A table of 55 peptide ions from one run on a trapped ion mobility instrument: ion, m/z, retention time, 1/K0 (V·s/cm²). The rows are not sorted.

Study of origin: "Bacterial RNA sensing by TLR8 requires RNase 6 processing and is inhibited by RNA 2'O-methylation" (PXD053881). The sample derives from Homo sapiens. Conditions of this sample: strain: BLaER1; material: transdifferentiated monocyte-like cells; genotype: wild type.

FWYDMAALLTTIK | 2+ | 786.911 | 92.6 min | 1.085
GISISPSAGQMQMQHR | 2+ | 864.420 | 37.3 min | 1.152
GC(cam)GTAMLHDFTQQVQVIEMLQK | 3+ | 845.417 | 86.0 min | 0.969
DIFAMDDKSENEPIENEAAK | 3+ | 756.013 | 55.4 min | 0.882
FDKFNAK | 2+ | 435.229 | 8.5 min | 0.771
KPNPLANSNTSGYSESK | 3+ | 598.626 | 13.3 min | 0.848
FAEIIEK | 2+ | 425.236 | 30.4 min | 0.757
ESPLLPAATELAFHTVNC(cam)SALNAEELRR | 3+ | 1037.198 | 84.5 min | 1.179
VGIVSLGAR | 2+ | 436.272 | 37.7 min | 0.789
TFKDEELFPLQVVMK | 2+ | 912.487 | 81.1 min | 1.124
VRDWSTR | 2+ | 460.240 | 7.4 min | 0.791
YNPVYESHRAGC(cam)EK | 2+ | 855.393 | 26.6 min | 1.044
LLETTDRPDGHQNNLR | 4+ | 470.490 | 16.4 min | 0.809
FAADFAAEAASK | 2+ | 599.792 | 42.6 min | 0.897
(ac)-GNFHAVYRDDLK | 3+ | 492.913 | 26.7 min | 0.788
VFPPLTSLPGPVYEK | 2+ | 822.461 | 77.8 min | 1.074
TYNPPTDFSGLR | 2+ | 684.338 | 51.5 min | 0.962
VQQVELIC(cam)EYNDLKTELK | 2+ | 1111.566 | 74.2 min | 1.341
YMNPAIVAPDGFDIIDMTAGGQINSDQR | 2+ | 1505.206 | 88.9 min | 1.409
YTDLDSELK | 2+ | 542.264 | 32.6 min | 0.886
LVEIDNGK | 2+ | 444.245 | 14.9 min | 0.763
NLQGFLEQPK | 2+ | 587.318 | 50.7 min | 0.900
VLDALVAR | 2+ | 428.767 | 37.8 min | 0.804
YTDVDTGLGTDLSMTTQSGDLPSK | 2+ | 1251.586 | 69.2 min | 1.296
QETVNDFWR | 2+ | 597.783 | 50.6 min | 0.903
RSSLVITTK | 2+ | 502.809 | 11.3 min | 0.843
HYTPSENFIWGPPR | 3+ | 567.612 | 57.7 min | 0.856
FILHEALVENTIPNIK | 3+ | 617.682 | 72.1 min | 0.892
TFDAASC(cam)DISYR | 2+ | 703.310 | 40.1 min | 0.965
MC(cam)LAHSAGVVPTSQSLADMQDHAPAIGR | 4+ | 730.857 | 64.2 min | 0.953
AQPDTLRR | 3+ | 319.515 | 5.7 min | 0.667
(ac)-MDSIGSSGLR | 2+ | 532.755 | 53.9 min | 0.908
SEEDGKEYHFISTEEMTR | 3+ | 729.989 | 40.3 min | 0.904
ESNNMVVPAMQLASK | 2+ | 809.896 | 60.5 min | 1.048
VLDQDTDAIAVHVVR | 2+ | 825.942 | 49.4 min | 1.088
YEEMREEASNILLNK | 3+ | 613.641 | 51.4 min | 0.855
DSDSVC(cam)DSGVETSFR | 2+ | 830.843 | 39.6 min | 1.028
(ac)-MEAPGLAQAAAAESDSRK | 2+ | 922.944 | 58.8 min | 1.220
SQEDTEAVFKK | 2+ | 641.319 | 13.5 min | 0.927
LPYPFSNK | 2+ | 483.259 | 48.7 min | 0.822
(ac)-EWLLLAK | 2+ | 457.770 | 23.0 min | 0.835
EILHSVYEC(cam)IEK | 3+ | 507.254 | 52.4 min | 0.803
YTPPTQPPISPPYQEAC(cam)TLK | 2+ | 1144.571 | 64.1 min | 1.238
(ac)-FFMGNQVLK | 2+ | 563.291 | 86.4 min | 0.901
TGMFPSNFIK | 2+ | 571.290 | 66.6 min | 0.897
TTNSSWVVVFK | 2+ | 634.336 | 66.5 min | 0.966
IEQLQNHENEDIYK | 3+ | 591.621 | 25.8 min | 0.837
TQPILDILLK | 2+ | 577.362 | 84.0 min | 0.898
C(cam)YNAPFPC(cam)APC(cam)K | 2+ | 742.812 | 41.8 min | 0.984
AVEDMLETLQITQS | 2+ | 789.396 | 85.7 min | 1.027
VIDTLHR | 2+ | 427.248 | 9.2 min | 0.776
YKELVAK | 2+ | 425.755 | 7.7 min | 0.767
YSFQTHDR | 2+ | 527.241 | 9.8 min | 0.867
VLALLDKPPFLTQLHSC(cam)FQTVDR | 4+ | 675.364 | 83.6 min | 0.918
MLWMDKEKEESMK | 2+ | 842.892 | 32.6 min | 1.083